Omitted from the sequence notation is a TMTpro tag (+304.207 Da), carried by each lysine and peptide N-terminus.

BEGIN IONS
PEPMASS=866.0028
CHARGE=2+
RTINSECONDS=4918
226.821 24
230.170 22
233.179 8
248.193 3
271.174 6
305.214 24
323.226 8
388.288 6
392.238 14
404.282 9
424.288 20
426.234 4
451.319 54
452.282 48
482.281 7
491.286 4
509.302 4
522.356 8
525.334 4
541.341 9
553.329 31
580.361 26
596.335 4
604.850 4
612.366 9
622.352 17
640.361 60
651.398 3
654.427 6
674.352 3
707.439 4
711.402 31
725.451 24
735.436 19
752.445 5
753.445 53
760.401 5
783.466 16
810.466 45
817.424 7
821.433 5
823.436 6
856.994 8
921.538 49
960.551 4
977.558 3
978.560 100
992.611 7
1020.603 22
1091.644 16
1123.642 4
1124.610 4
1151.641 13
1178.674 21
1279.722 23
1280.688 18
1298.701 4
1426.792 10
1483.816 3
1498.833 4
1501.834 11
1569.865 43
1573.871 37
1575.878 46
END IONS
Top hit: FTSIGPLMEK
Certainty: firm, 99%
Modified residues: only the fixed ones | Theoretical neutral mass: 1729.9934 Da | Precursor error: -1.3 ppm | Bond coverage: 8 of 9 | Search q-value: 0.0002 | Neutral mass: 1729.991 Da | Order taken from the database: P6-L7
Ion assignments: 451.32 y1 +K | 580.36 y2 +E | 711.40 y3 +M | 921.54 y5 +PL | 978.56 y6 +G | 1091.64 y7 +I | 1178.67 y8 +S | 1279.72 y9 +T | 452.28 b1 +F | 553.33 b2 +T | 640.36 b3 +S | 753.45 b4 +I | 810.47 b5 +G | 1020.60 b7 +PL | 1151.64 b8 +M | 1280.69 b9 +E | 960.55 y6-H2O | 622.35 b3-H2O | 735.44 b4-H2O | 424.29 a1 | 525.33 a2 | 612.37 a3 | 725.45 a4 | 992.61 a7 | 1123.64 a8 | 856.99 precursor-H2O^2 | 305.21 tag ion

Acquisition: The enzyme used for digestion was trypsin. Mass spectrometer: Orbitrap Fusion Lumos.